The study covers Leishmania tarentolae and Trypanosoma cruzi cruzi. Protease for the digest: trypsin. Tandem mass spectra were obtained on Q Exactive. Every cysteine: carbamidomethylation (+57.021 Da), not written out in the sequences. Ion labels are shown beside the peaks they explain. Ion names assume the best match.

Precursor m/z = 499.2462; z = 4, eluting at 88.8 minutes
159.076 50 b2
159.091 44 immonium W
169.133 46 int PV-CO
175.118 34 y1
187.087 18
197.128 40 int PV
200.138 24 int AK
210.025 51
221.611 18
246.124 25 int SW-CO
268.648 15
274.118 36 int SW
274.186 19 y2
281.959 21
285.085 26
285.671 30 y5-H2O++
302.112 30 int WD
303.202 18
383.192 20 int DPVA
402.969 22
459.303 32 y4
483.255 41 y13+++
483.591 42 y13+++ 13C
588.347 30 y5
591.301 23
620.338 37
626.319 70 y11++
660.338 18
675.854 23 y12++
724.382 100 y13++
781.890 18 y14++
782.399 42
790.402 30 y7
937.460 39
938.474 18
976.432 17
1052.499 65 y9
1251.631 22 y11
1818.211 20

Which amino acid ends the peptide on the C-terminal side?
Arginine, i.e. R.

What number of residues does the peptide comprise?
The peptide has 18 residues.

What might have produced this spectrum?
TGSWDPVAKDFSDEGKVR, probability 0.99